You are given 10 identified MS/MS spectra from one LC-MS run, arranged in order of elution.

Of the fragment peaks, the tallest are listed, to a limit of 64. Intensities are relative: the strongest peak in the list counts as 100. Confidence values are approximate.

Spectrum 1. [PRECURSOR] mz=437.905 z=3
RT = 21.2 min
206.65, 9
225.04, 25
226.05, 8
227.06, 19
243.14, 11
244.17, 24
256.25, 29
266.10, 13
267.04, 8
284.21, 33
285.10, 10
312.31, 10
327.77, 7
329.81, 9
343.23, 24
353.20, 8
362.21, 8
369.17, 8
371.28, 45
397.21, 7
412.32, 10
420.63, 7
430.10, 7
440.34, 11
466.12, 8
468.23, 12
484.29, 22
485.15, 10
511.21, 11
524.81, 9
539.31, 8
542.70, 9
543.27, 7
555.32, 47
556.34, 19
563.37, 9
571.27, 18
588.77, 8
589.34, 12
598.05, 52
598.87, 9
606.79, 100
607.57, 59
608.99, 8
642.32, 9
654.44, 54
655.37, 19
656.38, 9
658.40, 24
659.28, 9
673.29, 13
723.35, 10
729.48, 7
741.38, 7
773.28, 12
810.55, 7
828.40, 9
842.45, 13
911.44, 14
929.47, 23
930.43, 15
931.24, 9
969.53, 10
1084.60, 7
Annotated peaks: y11^2 606.79, b6 654.44, y11-H2O^2 598.05, y3 371.28, y2 284.21, b3 343.23, y6 658.40, y4 484.29, b6 iso1 655.37, y5 571.27, y7 773.28, b4 440.34, y9 969.53, a4 412.32, y6^2 329.81, b8 828.40, y10^2 563.37, y6 iso1 659.28, b5 539.31, b7-H2O^2 362.21, y3-H2O 353.20, b7 741.38, b8-H2O 810.55, b6^2 327.77
Interpretation: VSRPVDSSLSHK
Estimated probability: 0.99
Lower-ranked matches: n/a
Calculated mass: 1310.6943 Da

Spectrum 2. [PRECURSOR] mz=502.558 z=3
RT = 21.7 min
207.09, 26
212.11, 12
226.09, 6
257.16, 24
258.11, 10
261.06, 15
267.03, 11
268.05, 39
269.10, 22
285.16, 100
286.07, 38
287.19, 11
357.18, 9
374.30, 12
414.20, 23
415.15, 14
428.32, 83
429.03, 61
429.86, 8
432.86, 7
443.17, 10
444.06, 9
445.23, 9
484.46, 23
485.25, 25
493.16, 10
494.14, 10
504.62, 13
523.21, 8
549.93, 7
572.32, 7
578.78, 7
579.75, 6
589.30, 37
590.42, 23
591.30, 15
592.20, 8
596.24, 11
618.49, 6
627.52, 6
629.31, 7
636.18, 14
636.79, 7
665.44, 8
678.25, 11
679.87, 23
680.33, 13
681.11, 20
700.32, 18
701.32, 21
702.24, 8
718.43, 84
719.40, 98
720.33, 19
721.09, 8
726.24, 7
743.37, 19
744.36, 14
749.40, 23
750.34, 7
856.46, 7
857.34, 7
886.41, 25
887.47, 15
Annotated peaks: a2 207.09, y8 886.41, y7 749.40, y13^2 679.87, y2 261.06, y8 iso1 887.47, y12^2 636.18, y6 678.25, y9^2 or a5 493.16, y7 iso1 750.34, y11^2 578.78
Interpretation: FSN(+0.98)GNVHASDNTNK
Estimated probability: 0.95
Lower-ranked matches: n/a
Calculated mass: 1504.6542 Da

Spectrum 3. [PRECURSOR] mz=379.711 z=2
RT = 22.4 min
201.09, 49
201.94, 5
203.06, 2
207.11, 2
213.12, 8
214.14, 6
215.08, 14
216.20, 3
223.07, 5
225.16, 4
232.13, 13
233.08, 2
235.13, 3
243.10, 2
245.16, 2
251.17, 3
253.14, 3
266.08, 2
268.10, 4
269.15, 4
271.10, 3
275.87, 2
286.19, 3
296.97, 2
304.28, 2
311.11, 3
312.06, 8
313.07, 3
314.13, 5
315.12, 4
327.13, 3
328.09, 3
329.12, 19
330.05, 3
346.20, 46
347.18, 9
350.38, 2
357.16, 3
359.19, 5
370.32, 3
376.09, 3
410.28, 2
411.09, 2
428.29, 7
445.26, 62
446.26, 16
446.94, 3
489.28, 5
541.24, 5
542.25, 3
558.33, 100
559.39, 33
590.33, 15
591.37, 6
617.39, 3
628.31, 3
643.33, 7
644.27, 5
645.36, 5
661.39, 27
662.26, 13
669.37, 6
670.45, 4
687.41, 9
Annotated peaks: y5 558.33, y4 445.26, b2 201.09, y3 346.20, y5 iso1 559.39, y3-NH3 329.12, y4 iso1 446.26, y2-NH3 215.08, y2 232.13, y6 687.41, y6-H2O 669.37, b3 314.13, a3 286.19
Interpretation: AELVNGR
Estimated probability: 0.99
Lower-ranked matches: n/a
Calculated mass: 757.4083 Da; Protein: Chlorophyll a-b binding protein 4, chloroplastic (LHCA4, P27521); Protein positions: 95-101

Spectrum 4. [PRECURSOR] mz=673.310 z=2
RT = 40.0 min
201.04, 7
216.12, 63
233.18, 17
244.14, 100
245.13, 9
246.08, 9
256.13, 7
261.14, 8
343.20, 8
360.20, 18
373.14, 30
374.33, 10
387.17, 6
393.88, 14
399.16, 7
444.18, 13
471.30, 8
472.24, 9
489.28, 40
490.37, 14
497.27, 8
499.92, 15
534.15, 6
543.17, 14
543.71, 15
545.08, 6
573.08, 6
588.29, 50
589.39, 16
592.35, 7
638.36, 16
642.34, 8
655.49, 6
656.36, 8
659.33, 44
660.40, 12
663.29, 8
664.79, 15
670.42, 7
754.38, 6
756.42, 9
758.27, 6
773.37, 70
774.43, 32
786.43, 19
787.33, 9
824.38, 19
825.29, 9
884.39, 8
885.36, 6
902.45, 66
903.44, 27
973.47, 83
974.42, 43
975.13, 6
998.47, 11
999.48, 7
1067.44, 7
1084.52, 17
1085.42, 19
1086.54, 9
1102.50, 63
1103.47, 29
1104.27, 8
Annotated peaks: b2 244.14, y9 973.47, y7 773.37, y8 902.45, y10 1102.50, a2 216.12, y5 588.29, y6 659.33, y9 iso1 974.42, y4 489.28, y7 iso1 774.43, b3 373.14, y10 iso1 1103.47, y8 iso1 903.44, y3 360.20, y10-H2O 1084.52, y5 iso1 589.39, y4 iso1 490.37, b4 444.18, y6 iso1 660.40, b3 iso1 374.33, y2 246.08, y7-NH3 756.42, y4-NH3 472.24, y6-NH3 642.34, y3-NH3 343.20, y4-H2O 471.30, y8-H2O 884.39, y7^2 387.17, b5 573.08, a5 545.08, b7 758.27
Interpretation: GWEAENAVENAR
Estimated probability: 0.99
Lower-ranked matches: n/a
Calculated mass: 1344.6058 Da

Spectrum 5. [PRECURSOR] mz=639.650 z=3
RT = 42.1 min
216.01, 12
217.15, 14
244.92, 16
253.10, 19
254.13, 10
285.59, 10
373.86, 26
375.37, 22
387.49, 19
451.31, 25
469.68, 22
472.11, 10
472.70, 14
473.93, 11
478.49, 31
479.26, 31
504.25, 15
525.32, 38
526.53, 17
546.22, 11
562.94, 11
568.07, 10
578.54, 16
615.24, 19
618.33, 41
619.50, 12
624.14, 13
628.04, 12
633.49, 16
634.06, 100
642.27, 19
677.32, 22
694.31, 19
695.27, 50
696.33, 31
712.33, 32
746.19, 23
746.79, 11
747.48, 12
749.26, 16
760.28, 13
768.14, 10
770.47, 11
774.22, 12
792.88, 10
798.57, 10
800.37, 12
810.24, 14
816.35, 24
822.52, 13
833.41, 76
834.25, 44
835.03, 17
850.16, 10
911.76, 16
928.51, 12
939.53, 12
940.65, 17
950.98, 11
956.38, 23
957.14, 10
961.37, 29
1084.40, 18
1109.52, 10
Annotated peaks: y7 833.41, b6-NH3 695.27, y7 iso1 834.25, y5 618.33, b6 712.33, b8^2 478.49, y8 961.37, y6^2 373.86, y7-NH3 816.35, b8 956.38, y6 746.19, y3 375.37, b6-H2O 694.31, b9 1084.40, y4 504.25, b14^2 822.52, y5 iso1 619.50, b4 568.07
Interpretation: QWRPGSPFQSQNETVR
Estimated probability: 0.99
Lower-ranked matches: n/a
Calculated mass: 1915.9289 Da

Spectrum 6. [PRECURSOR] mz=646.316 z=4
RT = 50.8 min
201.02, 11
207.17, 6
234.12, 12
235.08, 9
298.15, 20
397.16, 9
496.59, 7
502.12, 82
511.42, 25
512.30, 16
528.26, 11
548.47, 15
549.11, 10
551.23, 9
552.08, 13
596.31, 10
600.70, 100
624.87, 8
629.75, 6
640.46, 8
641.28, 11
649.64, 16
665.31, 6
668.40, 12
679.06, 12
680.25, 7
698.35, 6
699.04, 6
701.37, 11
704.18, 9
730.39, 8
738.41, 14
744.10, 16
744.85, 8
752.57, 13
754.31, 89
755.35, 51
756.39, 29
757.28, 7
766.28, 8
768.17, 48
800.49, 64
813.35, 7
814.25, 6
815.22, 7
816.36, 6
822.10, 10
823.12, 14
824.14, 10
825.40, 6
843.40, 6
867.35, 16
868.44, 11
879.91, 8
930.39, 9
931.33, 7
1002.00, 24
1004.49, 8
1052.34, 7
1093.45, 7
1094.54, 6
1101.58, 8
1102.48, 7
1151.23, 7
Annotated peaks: y6 754.31, y21^3 800.49, y6 iso1 755.35, y20^3 768.17, y7 867.35, y19^3 744.10, y14^3 548.47, a7 or y17^3 668.40, y2 234.12, y4 528.26, y7 iso1 868.44, y18^3 701.37, y14^2 822.10, y9^2 551.23, y9 1101.58, y15^2 879.91, y8 1004.49, y20^2 1151.23, y9 iso1 1102.48, b8 825.40, y16^3 629.75
Interpretation: LAPAEVDEDGKEINPHIPEYMSK
Estimated probability: 0.99
Lower-ranked matches: n/a
Calculated mass: 2581.2370 Da

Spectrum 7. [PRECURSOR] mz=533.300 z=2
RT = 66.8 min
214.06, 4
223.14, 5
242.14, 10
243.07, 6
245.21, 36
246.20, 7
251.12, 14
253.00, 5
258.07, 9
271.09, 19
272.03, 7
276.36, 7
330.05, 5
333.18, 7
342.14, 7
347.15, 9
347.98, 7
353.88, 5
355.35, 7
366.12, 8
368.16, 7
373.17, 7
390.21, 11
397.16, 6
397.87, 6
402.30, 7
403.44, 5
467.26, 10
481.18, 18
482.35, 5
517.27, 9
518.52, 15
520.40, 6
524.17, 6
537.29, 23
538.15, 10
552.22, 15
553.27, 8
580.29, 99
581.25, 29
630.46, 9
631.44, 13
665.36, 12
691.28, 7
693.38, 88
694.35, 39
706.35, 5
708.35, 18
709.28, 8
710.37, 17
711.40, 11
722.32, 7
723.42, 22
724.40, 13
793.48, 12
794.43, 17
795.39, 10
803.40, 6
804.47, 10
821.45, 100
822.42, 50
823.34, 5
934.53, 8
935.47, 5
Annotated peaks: b7 821.45, b5 580.29, b6 693.38, b7 iso1 822.42, b6 iso1 694.35, y2 245.21, b5 iso1 581.25, b4 481.18, b2 251.12, a6 665.36, a7 793.48, b7-NH3 804.47, b6^2 347.15, b8 934.53, b3 366.12, y3 373.17, b7-H2O 803.40, b4 iso1 482.35, a2 223.14
Interpretation: LHDDVLQIL
Estimated probability: 0.99
Lower-ranked matches: n/a
Calculated mass: 1064.5866 Da

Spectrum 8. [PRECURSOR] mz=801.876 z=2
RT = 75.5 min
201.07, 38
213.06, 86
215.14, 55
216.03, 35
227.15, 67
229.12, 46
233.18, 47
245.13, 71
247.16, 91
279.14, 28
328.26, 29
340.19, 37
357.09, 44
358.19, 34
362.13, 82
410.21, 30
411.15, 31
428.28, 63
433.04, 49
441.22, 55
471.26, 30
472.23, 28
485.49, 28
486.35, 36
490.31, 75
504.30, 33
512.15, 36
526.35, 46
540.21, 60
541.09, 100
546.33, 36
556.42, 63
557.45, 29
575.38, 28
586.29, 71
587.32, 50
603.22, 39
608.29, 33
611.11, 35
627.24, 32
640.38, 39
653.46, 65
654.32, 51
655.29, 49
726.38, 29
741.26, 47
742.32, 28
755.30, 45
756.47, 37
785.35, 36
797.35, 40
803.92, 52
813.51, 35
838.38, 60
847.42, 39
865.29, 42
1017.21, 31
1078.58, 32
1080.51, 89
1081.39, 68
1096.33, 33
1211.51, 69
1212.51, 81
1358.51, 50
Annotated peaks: b11 1080.51, y2 245.13, b12 1211.51, b11 iso1 1081.39, y2-H2O 227.15, b5 428.28, b9 838.38, b13 1358.51, b8 741.26, y9 1078.58, b5-H2O 410.21, b8 iso1 742.32
Interpretation: SGAPDPESPNQMFIL
Estimated probability: 0.90
Lower-ranked matches: n/a
Calculated mass: 1601.7396 Da

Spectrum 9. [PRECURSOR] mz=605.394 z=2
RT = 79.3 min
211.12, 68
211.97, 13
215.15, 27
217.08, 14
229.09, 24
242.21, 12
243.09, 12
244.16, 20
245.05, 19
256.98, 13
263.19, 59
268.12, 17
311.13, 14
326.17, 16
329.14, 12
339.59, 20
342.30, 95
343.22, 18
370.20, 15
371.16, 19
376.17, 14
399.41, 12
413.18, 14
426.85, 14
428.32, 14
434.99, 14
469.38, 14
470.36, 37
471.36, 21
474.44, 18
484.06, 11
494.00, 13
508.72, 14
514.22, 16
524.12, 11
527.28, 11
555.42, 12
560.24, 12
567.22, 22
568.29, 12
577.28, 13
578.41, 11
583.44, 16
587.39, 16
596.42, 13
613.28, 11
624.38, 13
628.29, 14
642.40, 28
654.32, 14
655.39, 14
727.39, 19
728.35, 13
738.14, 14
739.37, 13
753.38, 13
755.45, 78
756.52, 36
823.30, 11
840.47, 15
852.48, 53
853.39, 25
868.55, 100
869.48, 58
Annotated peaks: b8 868.55, y3 342.30, b7 755.45, b8 iso1 869.48, b7 iso1 756.52, b6 642.40, b2 215.15, b3-H2O 268.12, p-H2O^2 596.42, b6-H2O 624.38, b4 399.41, b5 527.28
Interpretation: ITAIKDIIPIL
Estimated probability: 0.99
Lower-ranked matches: n/a
Calculated mass: 1208.7744 Da

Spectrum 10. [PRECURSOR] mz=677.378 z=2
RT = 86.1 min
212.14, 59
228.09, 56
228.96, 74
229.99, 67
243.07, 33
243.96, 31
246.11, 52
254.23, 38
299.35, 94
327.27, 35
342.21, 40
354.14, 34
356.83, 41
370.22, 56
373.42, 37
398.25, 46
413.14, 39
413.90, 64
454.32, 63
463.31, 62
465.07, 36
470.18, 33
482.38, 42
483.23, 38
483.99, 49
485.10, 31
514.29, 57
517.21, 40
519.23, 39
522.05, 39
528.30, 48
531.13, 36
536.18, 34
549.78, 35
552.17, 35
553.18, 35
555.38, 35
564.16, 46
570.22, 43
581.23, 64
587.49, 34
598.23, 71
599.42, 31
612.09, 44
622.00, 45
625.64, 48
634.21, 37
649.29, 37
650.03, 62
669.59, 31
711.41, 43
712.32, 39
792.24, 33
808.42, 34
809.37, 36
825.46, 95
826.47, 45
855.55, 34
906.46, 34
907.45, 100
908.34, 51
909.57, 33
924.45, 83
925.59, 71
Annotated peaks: b8 825.46, b9 924.45, b6 598.23, y2 246.11, b8 iso1 826.47, b7 711.41, y8 855.55, b2 243.07, b6 iso1 599.42
Interpretation: QNANAVLNVIANL
Estimated probability: 0.99
Lower-ranked matches: n/a
Calculated mass: 1352.7412 Da; Protein: Aspartyl protease AED3 (AED3, O04496); Protein positions: 413-425

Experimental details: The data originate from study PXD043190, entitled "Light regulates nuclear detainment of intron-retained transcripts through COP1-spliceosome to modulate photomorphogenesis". In terms of species, the sample is from Arabidopsis thaliana. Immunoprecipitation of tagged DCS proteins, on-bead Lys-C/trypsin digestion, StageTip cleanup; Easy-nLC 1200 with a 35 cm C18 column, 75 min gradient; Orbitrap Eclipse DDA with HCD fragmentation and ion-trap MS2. The sample: genotype: DCS5 overexpression (YFP tag); treatment: immunoprecipitation bait DCS5 (YFP tag). Proteins were digested with trypsin. Ions fragmented via HCD. MS2 resolution: low (0.5 m/z tolerance).